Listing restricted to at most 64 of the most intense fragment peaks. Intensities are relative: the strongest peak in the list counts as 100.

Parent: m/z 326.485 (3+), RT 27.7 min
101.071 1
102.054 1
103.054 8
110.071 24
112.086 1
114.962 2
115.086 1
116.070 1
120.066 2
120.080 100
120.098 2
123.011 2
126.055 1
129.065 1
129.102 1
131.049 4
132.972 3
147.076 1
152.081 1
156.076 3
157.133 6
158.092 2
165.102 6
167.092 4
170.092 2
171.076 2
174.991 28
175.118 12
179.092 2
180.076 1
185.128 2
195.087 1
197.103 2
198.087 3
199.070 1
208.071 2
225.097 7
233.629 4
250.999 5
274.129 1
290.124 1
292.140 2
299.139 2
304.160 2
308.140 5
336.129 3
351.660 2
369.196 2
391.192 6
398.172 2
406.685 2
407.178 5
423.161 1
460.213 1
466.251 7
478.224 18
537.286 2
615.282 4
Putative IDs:
1. FQSHSSER (0.99)
PTMs: none | Monoisotopic mass: 976.4363 Da | Intensity explained: 61% | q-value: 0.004 | Protein: Filaggrin-2 (FLG2, Q5D862) | Location: 2328-2335 | Organism: Homo sapiens | Measured neutral mass: 976.433 Da
Fragment assignments: immonium Q (101.07); immonium E (102.05); immonium H (110.07); immonium R-NH3 (112.09); immonium F (120.08); y1-NH3 (158.09); y1 (175.12); internal SH-CO (197.10); internal SH (225.10); y5-H2O^2+ (299.14); y2 (304.16); y6^2+ (351.66); y3 (391.19); y7-H2O^2+ (406.69); y7-NH3^2+ (407.18); y4-H2O (460.21); y4 (478.22); y5 (615.28)

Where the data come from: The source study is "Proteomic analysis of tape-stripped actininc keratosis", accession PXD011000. The sample was taken from Homo sapiens. Sample details: material: tape-stripped skin stratum corneum; clinical group: normal skin. The proteins were cleaved with trypsin. Instrument: Q Exactive; fragmentation: HCD.